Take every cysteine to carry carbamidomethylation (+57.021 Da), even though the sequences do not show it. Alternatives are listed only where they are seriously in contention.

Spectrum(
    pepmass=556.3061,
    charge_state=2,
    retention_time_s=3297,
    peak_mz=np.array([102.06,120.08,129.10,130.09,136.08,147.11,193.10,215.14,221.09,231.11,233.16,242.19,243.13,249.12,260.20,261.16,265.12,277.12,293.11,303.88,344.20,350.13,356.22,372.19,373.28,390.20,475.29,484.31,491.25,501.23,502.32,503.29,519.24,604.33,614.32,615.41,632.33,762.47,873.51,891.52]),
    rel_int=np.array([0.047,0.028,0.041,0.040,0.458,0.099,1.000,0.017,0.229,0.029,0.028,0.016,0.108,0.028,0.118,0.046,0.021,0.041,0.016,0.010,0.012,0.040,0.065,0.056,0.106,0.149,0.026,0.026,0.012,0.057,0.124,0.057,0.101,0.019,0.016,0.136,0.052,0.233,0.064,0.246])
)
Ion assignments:
m/z 147.11: y1
m/z 260.20: y2
m/z 373.28: y3
m/z 502.32: y4
m/z 615.41: y5
m/z 762.47: y6
m/z 891.52: y7
m/z 221.09: b2
m/z 350.13: b3
m/z 129.10: y1-H2O
m/z 130.09: y1-NH3
m/z 242.19: y2-H2O
m/z 484.31: y4-H2O
m/z 873.51: y7-H2O
m/z 193.10: a2
m/z 215.14: LE-CO internal
m/z 233.16: FL-CO internal
m/z 243.13: LE internal
m/z 249.12: EF-CO internal
m/z 261.16: FL internal
m/z 265.12: YE-CO internal
m/z 277.12: EF internal
m/z 293.11: YE internal
m/z 356.22: LEI internal
m/z 372.19: EFL-H2O internal
m/z 390.20: EFL internal
m/z 503.29: FLEI internal
m/z 519.24: EFLE internal
m/z 102.06: E immonium
m/z 120.08: F immonium
m/z 136.08: Y immonium
Interpretation: GYEFLEILK
Estimated probability: 0.99
PTMs: none; Calculated monoisotopic mass: 1110.5961 Da; Error: +1.4 ppm; Cleavages seen: 7 of 8; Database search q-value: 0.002; Protein match: Calsequestrin-2 (CASQ2, O14958); Residues: 281-289; Organism: Homo sapiens; Specificity: one end was not made by the enzyme; Order not fixed by the main ion series: G1-Y2

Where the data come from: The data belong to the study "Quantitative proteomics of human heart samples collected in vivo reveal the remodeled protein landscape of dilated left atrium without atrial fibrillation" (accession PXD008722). This sample is of Homo sapiens origin. Experimental condition: material: right atrium biopsy; clinical group: mitral valve regurgitation; fraction: 12. Protease used: trypsin. The mass spectrometer used was Q Exactive, with HCD as the fragmentation method.